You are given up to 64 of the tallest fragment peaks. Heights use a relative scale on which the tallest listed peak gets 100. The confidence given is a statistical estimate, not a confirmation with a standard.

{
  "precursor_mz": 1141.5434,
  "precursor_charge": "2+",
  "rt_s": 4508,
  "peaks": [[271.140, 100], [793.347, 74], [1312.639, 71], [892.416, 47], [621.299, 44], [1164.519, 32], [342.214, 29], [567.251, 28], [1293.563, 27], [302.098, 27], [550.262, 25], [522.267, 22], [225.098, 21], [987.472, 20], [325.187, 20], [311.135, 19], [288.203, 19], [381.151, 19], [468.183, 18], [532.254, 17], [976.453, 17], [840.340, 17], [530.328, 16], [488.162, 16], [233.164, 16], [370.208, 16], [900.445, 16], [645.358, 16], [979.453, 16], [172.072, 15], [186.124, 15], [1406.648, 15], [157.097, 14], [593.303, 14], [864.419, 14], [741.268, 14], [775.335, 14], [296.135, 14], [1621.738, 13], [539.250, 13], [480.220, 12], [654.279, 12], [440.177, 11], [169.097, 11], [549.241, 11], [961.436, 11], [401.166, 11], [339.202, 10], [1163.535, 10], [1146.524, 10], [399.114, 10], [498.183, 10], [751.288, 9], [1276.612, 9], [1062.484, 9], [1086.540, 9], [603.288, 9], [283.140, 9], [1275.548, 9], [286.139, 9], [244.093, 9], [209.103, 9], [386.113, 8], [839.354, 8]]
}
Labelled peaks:
y9 900.445
y10 +S 987.472
y11 +V 1086.540
y13 +PE 1312.639
b2 +VG 157.097
b3 +N 271.140
b4 +V 370.208
b6-NH3 539.250
b7-NH3 654.279
b9-H2O 839.354
b9-NH3 840.340
a4 342.214
AGD internal 244.093
VGE internal 286.139
SHA internal 296.135
GED internal 302.098
HAGD internal 381.151
VGED internal 401.166
PEVSH internal 550.262
PEVSHA internal 621.299
Top hit: VGNVGEDDAIPEVSHAGDVSTTL
Probability: 90%
Chemical formula: C95H152N26O39
Mass error: +0.5 ppm
Matched intensity: 40%
Backbone bonds with an ion: 7 of 22
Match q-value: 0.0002
Protein: Elongation factor 3A (YEF3, P16521)
Taxon: Saccharomyces cerevisiae

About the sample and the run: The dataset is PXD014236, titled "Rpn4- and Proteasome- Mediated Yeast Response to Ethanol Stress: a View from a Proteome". The sample analysed here came from Saccharomyces cerevisiae. Baker's yeast strains (wild type, RPN4 deletion, and reduced-proteasome PRE1 promoter mutant) were exposed briefly to ethanol. The proteomes were compared to see how the ubiquitin-proteasome system and Rpn4 shape the ethanol stress response. Sample details: medium: YPD. Peptides were generated by digestion with trypsin. Measurements were performed with Q Exactive HF as the instrument.